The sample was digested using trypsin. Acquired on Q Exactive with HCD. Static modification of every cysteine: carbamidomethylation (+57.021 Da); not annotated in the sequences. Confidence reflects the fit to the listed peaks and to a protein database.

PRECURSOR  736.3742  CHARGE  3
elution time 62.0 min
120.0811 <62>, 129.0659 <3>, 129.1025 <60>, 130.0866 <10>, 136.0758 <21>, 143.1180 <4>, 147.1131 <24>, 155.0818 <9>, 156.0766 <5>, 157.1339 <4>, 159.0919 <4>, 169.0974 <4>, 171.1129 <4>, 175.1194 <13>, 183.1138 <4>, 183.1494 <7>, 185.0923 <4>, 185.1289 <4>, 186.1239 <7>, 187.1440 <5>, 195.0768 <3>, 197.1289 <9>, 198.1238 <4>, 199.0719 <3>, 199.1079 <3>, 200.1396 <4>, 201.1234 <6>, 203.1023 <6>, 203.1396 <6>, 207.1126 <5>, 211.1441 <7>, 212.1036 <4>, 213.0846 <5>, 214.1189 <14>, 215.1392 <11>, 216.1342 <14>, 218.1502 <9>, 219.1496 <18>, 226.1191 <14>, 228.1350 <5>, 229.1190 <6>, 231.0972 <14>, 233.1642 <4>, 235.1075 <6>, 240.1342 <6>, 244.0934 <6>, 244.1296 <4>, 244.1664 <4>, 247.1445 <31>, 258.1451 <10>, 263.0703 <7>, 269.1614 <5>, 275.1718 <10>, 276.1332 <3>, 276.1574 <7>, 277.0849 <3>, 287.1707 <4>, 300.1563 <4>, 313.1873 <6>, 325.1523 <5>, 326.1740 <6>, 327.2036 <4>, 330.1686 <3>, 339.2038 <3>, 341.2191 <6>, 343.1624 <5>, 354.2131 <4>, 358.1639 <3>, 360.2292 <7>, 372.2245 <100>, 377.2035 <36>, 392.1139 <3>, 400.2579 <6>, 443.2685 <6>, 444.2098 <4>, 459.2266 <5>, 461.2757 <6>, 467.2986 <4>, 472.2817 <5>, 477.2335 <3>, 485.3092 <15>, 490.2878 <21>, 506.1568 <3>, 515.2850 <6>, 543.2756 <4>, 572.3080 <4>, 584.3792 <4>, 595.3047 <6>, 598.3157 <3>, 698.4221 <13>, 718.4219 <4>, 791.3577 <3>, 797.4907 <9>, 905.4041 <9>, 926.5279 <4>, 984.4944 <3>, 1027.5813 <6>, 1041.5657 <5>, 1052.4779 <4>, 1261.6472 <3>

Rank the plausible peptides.
SKALDM(ox)ENFQTEVNVLPGAK
Match confidence: 99%

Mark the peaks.
- 147.1131: y1
- 218.1502: y2
- 275.1718: y3
- 372.2245: y4
- 485.3092: y5
- 584.3792: y6
- 698.4221: y7
- 797.4907: y8
- 926.5279: y9
- 1027.5813: y10
- 216.1342: b2
- 287.1707: b3
- 400.2579: b4
- 515.2850: b5
- 258.1451: b5^2
- 791.3577: b7
- 905.4041: b8
- 1052.4779: b9
- 129.1025: y1-18
- 130.0866: y1-17
- 200.1396: y2-18
- 201.1234: y2-17
- 354.2131: y4-18
- 198.1238: b2-18
- 199.1079: b2-17
- 269.1614: b3-18
- 226.1191: internal PGA
- 300.1563: internal ALD
- 313.1873: internal VNV
- 325.1523: internal EVN-18
- 327.2036: internal NVL
- 330.1686: internal TEV
- 339.2038: internal LPGA
- 343.1624: internal EVN
- 392.1139: internal DM(ox)E
- 444.2098: internal TEVN
- 506.1568: internal DM(ox)EN
- 120.0811: immonium F

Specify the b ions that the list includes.
b2, b3, b4, b5, b7, b8 and b9.